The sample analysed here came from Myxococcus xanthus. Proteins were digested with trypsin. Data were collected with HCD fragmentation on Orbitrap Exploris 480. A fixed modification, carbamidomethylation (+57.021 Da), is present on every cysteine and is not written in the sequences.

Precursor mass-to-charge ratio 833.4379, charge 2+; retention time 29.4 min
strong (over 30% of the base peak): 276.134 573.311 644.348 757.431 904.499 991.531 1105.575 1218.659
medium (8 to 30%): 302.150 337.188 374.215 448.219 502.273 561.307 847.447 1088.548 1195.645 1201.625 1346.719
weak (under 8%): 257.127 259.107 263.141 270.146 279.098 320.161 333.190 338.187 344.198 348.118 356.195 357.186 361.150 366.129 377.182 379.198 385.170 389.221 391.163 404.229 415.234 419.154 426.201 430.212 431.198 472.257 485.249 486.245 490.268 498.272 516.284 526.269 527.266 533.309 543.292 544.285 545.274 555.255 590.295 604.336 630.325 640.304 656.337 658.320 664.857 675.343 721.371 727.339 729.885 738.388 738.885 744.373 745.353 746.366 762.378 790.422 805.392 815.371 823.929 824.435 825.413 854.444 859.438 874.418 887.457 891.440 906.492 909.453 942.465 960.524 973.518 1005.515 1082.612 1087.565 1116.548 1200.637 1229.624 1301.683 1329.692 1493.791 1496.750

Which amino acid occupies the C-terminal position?
R = arginine.

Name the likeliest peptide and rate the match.
ATFQLNSFLAAQQAR
Reliability: very strong
Other possibilities: none close

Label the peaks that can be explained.
1105.58 is y(10); 1218.66 is y(11); 644.35 is y(6); 991.53 is y(9); 276.13 is int. FQ; 757.43 is y(7); 904.50 is y(8); 573.31 is y(5); 302.15 is b(3)-H2O; 502.27 is y(4); 448.22 is b(4); 1346.72 is y(12); 1088.55 is y(10)-NH3; 1201.63 is y(11)-NH3; 561.31 is b(5); 374.22 is y(3); 377.18 is int. TFQ; 664.86 is y(12)-H2O++; 543.29 is b(5)-H2O; 1329.69 is y(12)-NH3; 824.44 is prec-H2O++; 533.31 is a(5); 389.22 is int. FQL; 430.21 is b(4)-H2O; 1087.57 is y(10)-H2O; 973.52 is y(9)-H2O; 356.20 is int. QLN; 1493.79 is y(13); 891.44 is b(8)-H2O; 745.35 is b(7)-NH3; 762.38 is b(7); 1200.64 is y(11)-H2O; 490.27 is int. TFQL; 738.89 is y(13)-NH3++; 744.37 is b(7)-H2O; 909.45 is b(8); 658.32 is b(6)-NH3; 320.16 is b(3); 675.34 is b(6); 257.13 is int. QQ; 738.39 is y(13)-H2O++; 357.19 is y(3)-NH3; 485.25 is y(4)-NH3

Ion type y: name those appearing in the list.
y3, y4, y5, y6, y7, y8, y9, y10, y11, y12 and y13.